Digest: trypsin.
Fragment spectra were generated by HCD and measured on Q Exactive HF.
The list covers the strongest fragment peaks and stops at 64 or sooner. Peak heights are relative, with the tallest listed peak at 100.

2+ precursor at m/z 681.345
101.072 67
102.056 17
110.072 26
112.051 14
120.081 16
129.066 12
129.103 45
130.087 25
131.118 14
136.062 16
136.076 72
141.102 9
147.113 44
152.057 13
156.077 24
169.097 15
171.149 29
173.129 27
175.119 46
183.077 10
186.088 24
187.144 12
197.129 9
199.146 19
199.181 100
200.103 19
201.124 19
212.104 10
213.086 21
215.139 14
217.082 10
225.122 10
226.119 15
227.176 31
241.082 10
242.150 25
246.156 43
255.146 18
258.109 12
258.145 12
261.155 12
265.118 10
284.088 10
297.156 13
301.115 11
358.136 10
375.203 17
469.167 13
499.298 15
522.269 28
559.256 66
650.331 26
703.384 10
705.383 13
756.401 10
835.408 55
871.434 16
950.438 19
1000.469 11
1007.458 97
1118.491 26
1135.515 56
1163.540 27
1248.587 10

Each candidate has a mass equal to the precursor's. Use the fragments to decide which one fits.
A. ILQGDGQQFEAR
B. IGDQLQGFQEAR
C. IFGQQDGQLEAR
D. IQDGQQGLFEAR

A fits best. Per candidate, the matched b and y ions number 11 for A, 6 for B, 5 for C and 6 for D.

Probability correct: 99%
What each peak is:
a2: 199.181
y9: 1007.458
imm(Q): 101.072
y10-H2O²⁺: 559.256
y10: 1135.515
y7: 835.408
y1: 175.119
y2: 246.156
b2: 227.176
y4: 522.269
y10-NH3: 1118.491
y5: 650.331
int LQ: 242.150
int QG: 186.088
y8: 950.438
imm(E): 102.056
y3: 375.203
imm(F): 120.081
int QGD: 301.115
int QGDG: 358.136
y11: 1248.587